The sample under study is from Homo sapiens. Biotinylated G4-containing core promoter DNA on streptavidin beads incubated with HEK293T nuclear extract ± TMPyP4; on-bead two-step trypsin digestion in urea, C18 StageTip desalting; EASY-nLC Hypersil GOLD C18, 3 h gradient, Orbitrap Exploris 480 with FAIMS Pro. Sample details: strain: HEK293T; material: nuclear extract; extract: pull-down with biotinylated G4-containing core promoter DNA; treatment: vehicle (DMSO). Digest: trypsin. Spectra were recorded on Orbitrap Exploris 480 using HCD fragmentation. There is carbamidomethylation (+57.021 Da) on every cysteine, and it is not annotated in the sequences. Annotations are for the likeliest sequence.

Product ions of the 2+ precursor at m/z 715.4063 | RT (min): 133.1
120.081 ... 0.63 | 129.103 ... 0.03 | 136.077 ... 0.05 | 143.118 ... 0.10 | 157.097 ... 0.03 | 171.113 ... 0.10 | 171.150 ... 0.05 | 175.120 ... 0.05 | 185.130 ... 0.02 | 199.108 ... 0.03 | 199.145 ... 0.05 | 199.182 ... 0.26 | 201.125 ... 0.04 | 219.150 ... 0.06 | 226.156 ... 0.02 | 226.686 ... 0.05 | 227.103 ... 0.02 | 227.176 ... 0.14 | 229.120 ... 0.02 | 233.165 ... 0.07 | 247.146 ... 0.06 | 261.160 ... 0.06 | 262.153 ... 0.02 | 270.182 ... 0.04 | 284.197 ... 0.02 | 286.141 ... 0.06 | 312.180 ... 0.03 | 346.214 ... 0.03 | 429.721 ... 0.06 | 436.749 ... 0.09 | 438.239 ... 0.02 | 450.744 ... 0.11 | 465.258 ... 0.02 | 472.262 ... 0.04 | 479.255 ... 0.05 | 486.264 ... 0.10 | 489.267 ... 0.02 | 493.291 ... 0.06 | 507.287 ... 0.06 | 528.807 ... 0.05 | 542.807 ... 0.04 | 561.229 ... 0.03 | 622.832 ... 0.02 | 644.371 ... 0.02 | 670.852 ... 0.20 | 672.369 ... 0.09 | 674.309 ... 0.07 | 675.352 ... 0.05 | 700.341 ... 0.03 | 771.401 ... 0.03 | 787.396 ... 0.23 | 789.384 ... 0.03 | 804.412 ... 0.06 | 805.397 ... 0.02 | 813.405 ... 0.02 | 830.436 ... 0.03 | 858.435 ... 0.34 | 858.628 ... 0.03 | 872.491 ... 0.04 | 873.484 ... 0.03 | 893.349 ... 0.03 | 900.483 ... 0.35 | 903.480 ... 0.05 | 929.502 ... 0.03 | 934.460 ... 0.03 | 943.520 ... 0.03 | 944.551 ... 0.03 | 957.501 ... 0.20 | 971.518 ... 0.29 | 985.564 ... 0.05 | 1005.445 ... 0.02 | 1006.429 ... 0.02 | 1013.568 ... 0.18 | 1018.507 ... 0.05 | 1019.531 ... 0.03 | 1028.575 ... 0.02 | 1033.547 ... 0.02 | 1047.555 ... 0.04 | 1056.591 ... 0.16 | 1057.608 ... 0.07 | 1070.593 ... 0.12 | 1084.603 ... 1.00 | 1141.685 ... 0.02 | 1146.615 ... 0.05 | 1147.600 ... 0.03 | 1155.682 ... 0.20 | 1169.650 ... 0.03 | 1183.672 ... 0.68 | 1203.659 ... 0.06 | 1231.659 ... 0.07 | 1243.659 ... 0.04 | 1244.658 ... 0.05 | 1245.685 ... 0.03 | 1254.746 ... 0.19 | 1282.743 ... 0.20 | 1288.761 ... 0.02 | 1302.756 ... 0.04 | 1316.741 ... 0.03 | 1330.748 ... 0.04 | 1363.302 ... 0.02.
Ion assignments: {"175.120": "y1", "1146.615": "y10", "1330.748": "y12", "171.113": "b2", "284.197": "b3", "957.501": "b9", "479.255": "b9^2", "1070.593": "b10", "143.118": "a2", "929.502": "a9"}
Call: VALRSDLDSLKGR (prob. 0.85)
Elemental formula: C60H108N20O20
Theoretical neutral mass: 1428.8049 Da
Mass error: -4.8 ppm
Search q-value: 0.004
From protein: Triokinase/FMN cyclase (TKFC, Q3LXA3)
Residues: 36-48
Measured neutral mass: 1428.798 Da
Residues whose order the peaks leave open: R4-S9, K11-G12